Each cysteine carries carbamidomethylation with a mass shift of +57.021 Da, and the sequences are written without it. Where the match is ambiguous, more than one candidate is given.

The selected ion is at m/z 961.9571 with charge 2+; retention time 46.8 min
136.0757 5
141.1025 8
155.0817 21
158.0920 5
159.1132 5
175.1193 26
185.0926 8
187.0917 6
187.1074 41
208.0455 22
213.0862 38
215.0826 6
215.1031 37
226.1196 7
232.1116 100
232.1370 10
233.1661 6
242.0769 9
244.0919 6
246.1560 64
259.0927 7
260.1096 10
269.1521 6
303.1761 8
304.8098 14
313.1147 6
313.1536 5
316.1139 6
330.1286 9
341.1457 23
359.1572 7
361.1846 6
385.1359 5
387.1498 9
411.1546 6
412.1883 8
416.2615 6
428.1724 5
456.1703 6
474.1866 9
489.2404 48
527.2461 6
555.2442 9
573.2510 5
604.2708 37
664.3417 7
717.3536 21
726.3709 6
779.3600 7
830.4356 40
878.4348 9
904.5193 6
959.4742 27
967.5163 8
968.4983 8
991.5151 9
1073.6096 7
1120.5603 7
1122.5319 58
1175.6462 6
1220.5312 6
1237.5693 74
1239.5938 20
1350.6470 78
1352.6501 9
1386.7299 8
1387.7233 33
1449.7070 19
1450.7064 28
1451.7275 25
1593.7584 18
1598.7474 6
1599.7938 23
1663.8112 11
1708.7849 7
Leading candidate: AE[Methyl]DGSVIDYELIDQDAR
How sure: 85%
Runners-up: something else, probability 15%
Modifications: methylation on E2; Calculated monoisotopic mass: 1921.8905 Da; Bonds covered: 15 of 16; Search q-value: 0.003; Source protein: Annexin A2 (ANXA2, P07355); Residues: 180-196; Species: Homo sapiens; Measured neutral mass: 1921.900 Da
Identified fragments:
- imm(Y), 136.0757
- y1-17, 158.0920
- y1, 175.1193
- a2, 187.1074
- b2, 215.1031
- DQ internal, 244.0919
- y2, 246.1560
- E[Methyl]D internal, 259.0927
- E[Methyl]DG internal, 316.1139
- b3, 330.1286
- a4, 359.1572
- y3, 361.1846
- b4, 387.1498
- b5-18, 456.1703
- b5, 474.1866
- y4, 489.2404
- b6-18, 555.2442
- b6, 573.2510
- y5, 604.2708
- y6, 717.3536
- y7, 830.4356
- y8, 959.4742
- y9, 1122.5319
- y10-17, 1220.5312
- y10, 1237.5693
- y11, 1350.6470
- y12, 1449.7070
- y12 M+1, 1450.7064
- y14, 1593.7584
- y15, 1708.7849

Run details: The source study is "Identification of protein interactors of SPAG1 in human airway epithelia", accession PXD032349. Taxon: Homo sapiens. The digestion used trypsin. Precursors were fragmented using HCD; instrument: Q Exactive HF.